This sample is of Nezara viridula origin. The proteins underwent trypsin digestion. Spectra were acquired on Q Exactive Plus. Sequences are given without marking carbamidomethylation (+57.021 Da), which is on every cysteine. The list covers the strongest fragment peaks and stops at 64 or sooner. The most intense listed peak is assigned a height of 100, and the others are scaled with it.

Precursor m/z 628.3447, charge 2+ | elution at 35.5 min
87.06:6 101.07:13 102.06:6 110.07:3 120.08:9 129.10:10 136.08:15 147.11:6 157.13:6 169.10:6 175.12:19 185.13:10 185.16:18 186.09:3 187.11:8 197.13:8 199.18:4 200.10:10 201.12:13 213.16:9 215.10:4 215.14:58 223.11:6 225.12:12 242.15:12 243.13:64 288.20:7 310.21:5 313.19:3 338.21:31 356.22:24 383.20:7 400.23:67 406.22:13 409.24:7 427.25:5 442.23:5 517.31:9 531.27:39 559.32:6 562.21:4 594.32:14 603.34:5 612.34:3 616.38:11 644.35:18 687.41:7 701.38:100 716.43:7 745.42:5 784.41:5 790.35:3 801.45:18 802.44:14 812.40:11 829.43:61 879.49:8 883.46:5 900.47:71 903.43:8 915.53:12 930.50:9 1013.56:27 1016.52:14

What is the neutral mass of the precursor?
From (m/z − 1.00728) × 2 we get 1254.675 Da.

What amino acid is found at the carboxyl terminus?
Arginine, symbol R.

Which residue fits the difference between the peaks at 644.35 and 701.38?
The peaks are 57.03 apart, matching glycine (G) with residue mass 57.02.

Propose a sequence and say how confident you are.
* ELLAQGLMPQR	very strong, 99%

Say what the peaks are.
101.07: Q immonium
102.06: a1
157.13: int. LA-CO
175.12: y1
185.13: int. LA
186.09: int. QG
200.10: int. AQ
215.14: a2
225.12: b2-H2O
243.13: b2
313.19: int. LAQ
338.21: b3-H2O
356.22: b3
383.20: y3-NH3
400.23: y3
409.24: b4-H2O
427.25: b4
442.23: y8-NH3²⁺
531.27: y4
594.32: b6-H2O
612.34: b6
644.35: y5
701.38: y6
812.40: y7-NH3
829.43: y7
900.47: y8
1013.56: y9
Looks chimeric with: VDLENAVQTLR (2+, m/z 629.34): y2 288.20, y4 517.31, y5 616.38, y6 687.41, y7 801.45, y8 930.50